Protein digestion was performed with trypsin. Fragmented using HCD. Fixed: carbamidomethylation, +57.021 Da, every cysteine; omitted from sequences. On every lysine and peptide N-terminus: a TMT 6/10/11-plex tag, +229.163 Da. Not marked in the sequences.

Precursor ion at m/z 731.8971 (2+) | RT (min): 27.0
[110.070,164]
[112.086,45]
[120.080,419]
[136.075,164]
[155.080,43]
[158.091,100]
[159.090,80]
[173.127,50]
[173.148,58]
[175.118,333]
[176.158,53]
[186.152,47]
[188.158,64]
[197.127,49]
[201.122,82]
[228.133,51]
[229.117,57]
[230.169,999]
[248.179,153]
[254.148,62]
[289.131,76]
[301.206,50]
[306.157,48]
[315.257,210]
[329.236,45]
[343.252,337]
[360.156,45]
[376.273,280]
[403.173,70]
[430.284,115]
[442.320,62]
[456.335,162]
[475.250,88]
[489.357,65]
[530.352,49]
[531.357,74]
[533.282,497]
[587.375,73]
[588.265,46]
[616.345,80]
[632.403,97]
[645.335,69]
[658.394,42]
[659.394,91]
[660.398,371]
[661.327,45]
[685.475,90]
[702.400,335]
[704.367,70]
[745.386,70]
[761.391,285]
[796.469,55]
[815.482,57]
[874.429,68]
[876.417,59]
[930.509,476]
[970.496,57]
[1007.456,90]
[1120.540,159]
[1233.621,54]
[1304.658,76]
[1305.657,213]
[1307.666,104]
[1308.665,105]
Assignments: [(175.118, "y1 +R"), (306.157, "y2 +M"), (533.282, "y4 +IN"), (761.391, "y6 +LD"), (876.417, "y7 +D"), (1007.456, "y8 +M"), (1120.540, "y9 +L"), (343.252, "b1 +L"), (456.335, "b2 +L"), (587.375, "b3 +M"), (702.400, "b4 +D"), (815.482, "b5 +L"), (930.509, "b6 +D"), (158.091, "y1-NH3"), (289.131, "y2-NH3"), (403.173, "y3-NH3"), (315.257, "a1"), (360.156, "internal LMD"), (112.086, "Imm-R-NH3"), (230.169, "whole tag")]
Leading candidate: LLMDLDINMR (confident)
Molecular formula: C60[13C]4H112N15[15N]O18S2 | Matched intensity: 51% | Cleavages seen: 8 of 9 | Observed mass: 1461.780 Da